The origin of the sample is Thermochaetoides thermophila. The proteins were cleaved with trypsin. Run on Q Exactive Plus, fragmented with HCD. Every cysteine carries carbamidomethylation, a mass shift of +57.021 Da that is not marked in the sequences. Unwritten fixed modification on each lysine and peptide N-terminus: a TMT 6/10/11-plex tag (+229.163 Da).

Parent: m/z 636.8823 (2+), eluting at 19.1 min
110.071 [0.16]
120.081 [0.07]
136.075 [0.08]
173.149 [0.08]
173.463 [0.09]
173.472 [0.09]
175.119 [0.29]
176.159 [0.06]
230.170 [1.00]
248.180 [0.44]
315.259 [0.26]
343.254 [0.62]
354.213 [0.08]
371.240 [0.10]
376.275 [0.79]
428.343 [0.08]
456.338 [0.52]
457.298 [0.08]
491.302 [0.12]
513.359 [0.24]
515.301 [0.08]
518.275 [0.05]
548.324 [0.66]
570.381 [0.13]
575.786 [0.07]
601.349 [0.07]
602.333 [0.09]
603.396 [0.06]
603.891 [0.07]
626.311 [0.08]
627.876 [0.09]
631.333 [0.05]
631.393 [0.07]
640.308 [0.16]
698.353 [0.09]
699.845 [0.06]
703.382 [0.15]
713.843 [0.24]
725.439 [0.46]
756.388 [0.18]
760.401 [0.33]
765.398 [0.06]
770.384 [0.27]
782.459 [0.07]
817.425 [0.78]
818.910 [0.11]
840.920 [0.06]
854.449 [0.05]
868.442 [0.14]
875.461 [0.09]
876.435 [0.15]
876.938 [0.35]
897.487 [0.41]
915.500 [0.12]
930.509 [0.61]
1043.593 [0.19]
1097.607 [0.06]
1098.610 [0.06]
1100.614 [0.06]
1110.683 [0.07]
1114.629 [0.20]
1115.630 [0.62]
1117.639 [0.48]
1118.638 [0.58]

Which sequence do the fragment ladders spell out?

A precursor at m/z 636.8823 with charge 2+ means a neutral mass of 1271.750 Da.

Start at 19.018 (water plus a proton) and follow the y series from the C-terminus:
y1 376.275: +357.257 = K(+229.16)
y2 491.302: +115.027 = D
y3 548.324: +57.022 = G
y5 760.401: +212.077 = a mass that would fit D + P
y6 817.425: +57.024 = G
y7 930.509: +113.084 = L/I
Subtract the last y ion from the whole peptide (MH+): 342.25 = L/I with the terminal +229.16

b series from the N-terminal end, starting value H+ (1.007):
b1 343.254: +342.247 = L/I with the terminal +229.16
b2 456.338: +113.084 = L/I
b3 513.359: +57.021 = G
b5 725.439: +212.080 = a mass that would fit D + P
b6 782.459: +57.020 = G
b7 897.487: +115.028 = D
MH+ minus water minus the last b ion: 357.26 = K(+229.16)

Result: LLG[gap 212.080]GDK, incomplete where a mass is shown. L is written for L/I.

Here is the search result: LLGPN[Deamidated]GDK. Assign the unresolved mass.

212.080: PN[Deamidated], 212.080 by calculation
The whole peptide comes to 1271.749 Da, against 1271.750 measured.

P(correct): 99%
Annotated peaks:
  376.28 y1
  491.30 y2
  548.32 y3
  760.40 y5
  817.43 y6
  930.51 y7
  343.25 b1
  456.34 b2
  513.36 b3
  725.44 b5
  782.46 b6
  897.49 b7
  315.26 a1
  428.34 a2
  627.88 p-H2O 2+
  230.17 tag ion